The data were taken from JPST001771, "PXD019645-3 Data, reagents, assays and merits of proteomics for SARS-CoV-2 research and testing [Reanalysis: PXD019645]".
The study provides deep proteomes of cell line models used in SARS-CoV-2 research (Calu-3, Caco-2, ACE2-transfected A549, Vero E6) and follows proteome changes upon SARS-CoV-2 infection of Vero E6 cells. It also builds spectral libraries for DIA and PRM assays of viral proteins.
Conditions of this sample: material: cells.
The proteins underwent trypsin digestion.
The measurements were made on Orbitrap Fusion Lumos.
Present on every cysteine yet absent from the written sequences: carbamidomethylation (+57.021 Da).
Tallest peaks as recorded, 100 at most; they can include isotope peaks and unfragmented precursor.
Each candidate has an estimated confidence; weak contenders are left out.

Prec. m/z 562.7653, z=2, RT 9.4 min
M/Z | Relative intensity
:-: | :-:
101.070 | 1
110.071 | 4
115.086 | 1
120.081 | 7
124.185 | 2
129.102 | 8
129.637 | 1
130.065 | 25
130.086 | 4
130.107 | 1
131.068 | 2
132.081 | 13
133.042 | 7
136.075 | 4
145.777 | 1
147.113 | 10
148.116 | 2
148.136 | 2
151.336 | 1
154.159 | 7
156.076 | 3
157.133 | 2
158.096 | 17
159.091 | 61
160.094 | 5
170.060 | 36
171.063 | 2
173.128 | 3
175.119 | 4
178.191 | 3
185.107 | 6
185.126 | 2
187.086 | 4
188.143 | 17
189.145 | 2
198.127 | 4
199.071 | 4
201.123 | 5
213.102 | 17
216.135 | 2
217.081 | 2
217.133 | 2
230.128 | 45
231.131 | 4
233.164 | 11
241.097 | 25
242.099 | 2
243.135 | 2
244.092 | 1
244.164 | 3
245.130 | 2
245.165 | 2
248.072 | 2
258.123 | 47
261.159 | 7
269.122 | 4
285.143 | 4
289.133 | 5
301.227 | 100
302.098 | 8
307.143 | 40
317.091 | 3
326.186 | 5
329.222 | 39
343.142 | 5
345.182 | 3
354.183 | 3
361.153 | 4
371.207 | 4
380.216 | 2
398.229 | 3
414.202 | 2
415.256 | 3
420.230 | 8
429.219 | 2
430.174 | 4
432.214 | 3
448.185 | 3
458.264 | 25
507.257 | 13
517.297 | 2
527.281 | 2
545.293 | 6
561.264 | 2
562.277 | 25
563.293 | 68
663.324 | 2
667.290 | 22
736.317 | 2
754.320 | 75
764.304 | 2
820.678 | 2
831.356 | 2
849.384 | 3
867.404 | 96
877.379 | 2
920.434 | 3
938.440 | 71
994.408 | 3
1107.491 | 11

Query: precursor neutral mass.
The neutral mass is 1123.516 Da, from (m/z − 1.00728) × 2.

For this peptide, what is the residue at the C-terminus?
K (lysine).

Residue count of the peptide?
Peptide length = 9 residues.

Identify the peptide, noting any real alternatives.
WALSCSLCK - 99%

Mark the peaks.
mz,ion
129.102,y1-H2O
130.086,y1-NH3
133.042,imm C(cam)
147.113,y1
148.116,y1 M+1
157.133,internal-AL-CO
159.091,imm W
160.094,imm W M+1
173.128,internal-LS-CO
185.126,internal-AL
201.123,internal-LS
230.128,a2
231.131,a2 M+1
245.130,y4-H2O(2+)
248.072,internal-SC
258.123,b2
289.133,y2-H2O
307.143,y2
343.142,internal-LSC-H2O
361.153,internal-LSC
371.207,b3
420.230,y3
448.185,internal-LSCS
507.257,y4
667.290,y5
736.317,y6-H2O
754.320,y6
867.404,y7
920.434,y8-H2O
938.440,y8

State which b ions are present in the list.
b2 and b3.